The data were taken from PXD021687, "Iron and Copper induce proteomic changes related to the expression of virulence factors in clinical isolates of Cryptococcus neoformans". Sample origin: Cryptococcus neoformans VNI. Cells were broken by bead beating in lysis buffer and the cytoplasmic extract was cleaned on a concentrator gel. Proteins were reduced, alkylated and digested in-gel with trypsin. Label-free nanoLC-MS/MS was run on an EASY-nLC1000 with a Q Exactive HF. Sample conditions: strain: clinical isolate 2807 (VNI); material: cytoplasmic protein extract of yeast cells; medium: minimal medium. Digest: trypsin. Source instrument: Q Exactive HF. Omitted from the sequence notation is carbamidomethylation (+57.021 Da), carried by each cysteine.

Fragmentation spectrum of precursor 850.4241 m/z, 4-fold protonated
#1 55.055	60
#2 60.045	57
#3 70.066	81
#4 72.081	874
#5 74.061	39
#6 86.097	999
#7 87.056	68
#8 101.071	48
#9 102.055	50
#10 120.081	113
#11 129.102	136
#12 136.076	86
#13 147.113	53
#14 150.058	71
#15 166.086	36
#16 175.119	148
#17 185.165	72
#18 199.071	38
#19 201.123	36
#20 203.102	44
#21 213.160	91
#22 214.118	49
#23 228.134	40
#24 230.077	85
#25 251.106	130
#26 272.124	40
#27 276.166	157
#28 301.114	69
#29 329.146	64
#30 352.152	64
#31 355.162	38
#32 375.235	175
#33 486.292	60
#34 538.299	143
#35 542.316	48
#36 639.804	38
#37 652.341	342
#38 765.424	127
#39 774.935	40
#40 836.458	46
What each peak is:
- y1, 175.119
- y2, 276.166
- y3, 375.235
- y4, 538.299
- y5, 652.341
- y6, 765.424
- y7, 836.458
- b11(2+), 639.804
- LV-CO internal, 185.165
- SL internal, 201.123
- LV internal, 213.160
- VN internal, 214.118
- IN internal, 228.134
- DN internal, 230.077
- AEA internal, 272.124
- NDA internal, 301.114
- VND internal, 329.146
- S immonium, 60.045
- P immonium, 70.066
- V immonium, 72.081
- T immonium, 74.061
- L/I immonium, 86.097
- N immonium, 87.056
- E immonium, 102.055
- F immonium, 120.081
- Y immonium, 136.076
Candidate: LKEDNPYGFDVVAEATGVESLVNDAINYVTR (fairly confident)
Calculated monoisotopic mass: 3397.6678 Da
Precursor mass error: -0.1 ppm
Share of listed intensity explained: 83%
Cleavages seen: 8 of 30
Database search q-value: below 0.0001
Measured neutral mass: 3397.667 Da